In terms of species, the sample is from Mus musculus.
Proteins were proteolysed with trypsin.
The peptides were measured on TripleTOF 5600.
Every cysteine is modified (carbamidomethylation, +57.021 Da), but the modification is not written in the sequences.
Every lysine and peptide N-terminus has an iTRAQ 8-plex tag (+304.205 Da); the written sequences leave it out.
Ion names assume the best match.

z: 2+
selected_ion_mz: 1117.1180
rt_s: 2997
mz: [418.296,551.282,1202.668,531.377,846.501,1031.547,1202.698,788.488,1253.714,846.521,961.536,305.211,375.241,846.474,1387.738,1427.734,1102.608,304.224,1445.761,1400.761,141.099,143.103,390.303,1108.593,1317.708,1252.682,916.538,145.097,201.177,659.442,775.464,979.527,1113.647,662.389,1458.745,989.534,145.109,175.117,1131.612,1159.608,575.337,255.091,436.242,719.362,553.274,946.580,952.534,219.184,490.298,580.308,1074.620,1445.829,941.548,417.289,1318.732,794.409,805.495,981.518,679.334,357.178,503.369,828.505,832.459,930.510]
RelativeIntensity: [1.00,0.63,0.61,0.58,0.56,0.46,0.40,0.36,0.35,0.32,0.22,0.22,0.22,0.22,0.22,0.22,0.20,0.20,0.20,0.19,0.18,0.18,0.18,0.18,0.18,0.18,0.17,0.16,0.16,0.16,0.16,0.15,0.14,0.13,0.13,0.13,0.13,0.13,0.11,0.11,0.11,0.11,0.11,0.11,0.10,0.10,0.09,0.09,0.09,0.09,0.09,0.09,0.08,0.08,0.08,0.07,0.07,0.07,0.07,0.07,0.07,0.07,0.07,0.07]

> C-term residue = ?
R, arginine.

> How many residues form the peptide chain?
Residues: 18.

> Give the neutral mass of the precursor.
It is 2232.221 Da, since (m/z − 1.00728) × 2 gives that value.

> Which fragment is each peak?
418.296: b1 | 1202.668: y12 | 531.377: b2 | 846.501: y8 | 1031.547: b6 | 788.488: b4 | 961.536: y9 | 305.211: tag ion | 375.241: y3 | 1387.738: b10 | 1427.734: y14-H2O | 1102.608: b7 | 1445.761: y14 | 390.303: a1 | 1108.593: parent-NH3 2+ | 1317.708: y13 | 916.538: b5 | 659.442: b3 | 775.464: y7 | 1113.647: y11-H2O | 662.389: y6 | 1458.745: b11 | 175.117: y1 | 1159.608: b8 | 1074.620: y10 | 357.178: int(DAGL) | 828.505: y8-H2O

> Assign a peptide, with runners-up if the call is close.
IIQEQDAGLDALSSIISR
Posterior probability: 0.99

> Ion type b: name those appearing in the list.
b1, b2, b3, b4, b5, b6, b7, b8, b10 and b11.